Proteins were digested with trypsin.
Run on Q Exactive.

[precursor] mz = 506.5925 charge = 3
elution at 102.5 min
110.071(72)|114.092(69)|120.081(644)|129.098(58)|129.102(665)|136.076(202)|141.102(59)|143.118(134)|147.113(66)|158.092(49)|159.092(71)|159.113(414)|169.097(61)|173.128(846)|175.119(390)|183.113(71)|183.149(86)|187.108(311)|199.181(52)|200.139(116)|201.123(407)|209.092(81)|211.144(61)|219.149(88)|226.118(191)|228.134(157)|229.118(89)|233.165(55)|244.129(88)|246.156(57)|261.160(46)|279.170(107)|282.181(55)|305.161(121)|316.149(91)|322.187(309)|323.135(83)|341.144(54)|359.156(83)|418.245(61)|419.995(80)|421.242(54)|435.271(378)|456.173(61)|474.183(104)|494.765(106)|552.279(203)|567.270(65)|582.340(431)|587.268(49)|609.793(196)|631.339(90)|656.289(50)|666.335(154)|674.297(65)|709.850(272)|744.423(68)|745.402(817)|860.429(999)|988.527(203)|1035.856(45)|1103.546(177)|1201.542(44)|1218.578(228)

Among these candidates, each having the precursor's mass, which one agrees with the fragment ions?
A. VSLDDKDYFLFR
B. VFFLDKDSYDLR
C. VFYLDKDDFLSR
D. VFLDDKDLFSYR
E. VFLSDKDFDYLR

Choice A (VSLDDKDYFLFR). Matches (b and y ions) = 15 for A, 2 for B, 2 for C, 2 for D and 2 for E.

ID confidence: 0.99
Ions assigned: y6 (860.429); int SL-CO (173.128); y5 (745.402); immonium F (120.081); y4 (582.340); a2 (159.113); int SL (201.123); y1 (175.119); y3 (435.271); b2 (187.108); y2 (322.187); y11++ (709.850); y9 (1218.578); y8++ (552.279); y7 (988.527); immonium Y (136.076); y9++ (609.793); y8 (1103.546); y10++ (666.335); y2-NH3 (305.161); y7++ (494.765); int DDKD (474.183); int SLD (316.149); int LD (229.118); int DK (244.129); int DDK (359.156); int SL-H2O (183.113); y3-NH3 (418.245); b2-H2O (169.097); int FL-CO (233.165); b3-H2O (282.181); y1-NH3 (158.092); int FL (261.160); y9-NH3 (1201.542)